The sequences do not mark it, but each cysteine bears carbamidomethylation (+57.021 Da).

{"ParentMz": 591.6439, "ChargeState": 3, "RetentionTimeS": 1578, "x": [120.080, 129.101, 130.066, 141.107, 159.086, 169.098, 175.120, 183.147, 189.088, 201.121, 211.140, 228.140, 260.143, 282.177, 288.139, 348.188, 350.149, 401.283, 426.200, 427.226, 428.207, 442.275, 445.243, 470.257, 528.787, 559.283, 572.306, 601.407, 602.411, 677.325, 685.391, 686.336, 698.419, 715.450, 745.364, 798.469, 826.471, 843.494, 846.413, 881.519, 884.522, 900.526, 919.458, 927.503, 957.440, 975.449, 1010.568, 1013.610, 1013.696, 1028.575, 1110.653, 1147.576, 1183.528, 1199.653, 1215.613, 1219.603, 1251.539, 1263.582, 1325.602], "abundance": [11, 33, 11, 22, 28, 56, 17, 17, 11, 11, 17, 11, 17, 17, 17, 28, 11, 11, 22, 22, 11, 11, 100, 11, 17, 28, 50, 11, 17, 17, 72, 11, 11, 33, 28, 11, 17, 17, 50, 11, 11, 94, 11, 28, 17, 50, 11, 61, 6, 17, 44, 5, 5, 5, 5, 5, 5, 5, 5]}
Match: IKSEGGLIETWNPSNK
Confidence in the match: very high, 99%
Modifications: none
Chemical formula: C78H125N21O26
Precursor error: -0.3 ppm
Share of listed intensity explained: 42%
Cleavages seen: 8 of 15
Measured neutral mass: 1771.910 Da
Marked peaks:
445.243 → y4
685.391 → b7
975.449 → y8
572.306 → b6
846.413 → y7
129.101 → y1-H2O
348.188 → y3
559.283 → y5
745.364 → y6
927.503 → b9
427.226 → y4-H2O
957.440 → y8-H2O
1028.575 → b10
428.207 → y4-NH3
798.469 → b8
1010.568 → b10-H2O

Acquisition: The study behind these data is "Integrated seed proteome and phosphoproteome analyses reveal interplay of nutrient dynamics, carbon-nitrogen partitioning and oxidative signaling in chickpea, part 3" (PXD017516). Biological source: Cicer arietinum. Experimental condition: material: seed; extract: TiO2 phosphopeptide enrichment. Digest: trypsin. The peptides were measured on TripleTOF 6600.